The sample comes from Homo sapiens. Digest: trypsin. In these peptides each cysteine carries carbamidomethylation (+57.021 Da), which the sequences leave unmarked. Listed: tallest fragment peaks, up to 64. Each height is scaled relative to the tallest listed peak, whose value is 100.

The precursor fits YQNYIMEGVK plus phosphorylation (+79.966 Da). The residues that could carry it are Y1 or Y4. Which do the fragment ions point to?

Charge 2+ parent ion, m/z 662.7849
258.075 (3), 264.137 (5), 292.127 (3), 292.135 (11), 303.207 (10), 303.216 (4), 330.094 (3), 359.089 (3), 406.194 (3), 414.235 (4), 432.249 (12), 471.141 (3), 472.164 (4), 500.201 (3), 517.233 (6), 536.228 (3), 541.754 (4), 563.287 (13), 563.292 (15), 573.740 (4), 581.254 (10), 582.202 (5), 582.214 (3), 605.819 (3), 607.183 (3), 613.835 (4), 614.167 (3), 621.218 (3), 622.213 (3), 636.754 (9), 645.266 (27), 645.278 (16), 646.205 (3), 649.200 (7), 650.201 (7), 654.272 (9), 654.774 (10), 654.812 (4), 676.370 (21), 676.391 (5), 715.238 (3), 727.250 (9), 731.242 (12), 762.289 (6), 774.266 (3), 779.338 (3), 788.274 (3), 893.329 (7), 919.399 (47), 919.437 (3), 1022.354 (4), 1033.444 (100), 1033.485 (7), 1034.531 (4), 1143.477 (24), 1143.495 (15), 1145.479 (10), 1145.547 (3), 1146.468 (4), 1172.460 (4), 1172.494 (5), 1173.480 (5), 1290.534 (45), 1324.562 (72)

The site is Y4, and the peptide is written YQNY[Phospho]IMEGVK. y9 2+ at 581.254, y7 at 919.399 and y8 at 1033.444 will fit Y4 but will not fit Y1.

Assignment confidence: 99%
Peak assignments: 303.207 -> y3; 432.249 -> y4; 563.287 -> y5; 676.370 -> y6; 919.399 -> y7; 1033.444 -> y8; 517.233 -> y8 2+; 581.254 -> y9 2+; 292.127 -> b2; 649.200 -> b4; 762.289 -> b5; 893.329 -> b6; 1022.354 -> b7; 414.235 -> y4-H2O; 1143.495 -> y9-H2O; 264.137 -> a2; 654.272 -> p-NH3 2+; 1324.562 -> p; 654.774 -> p-NH3 2+ 13C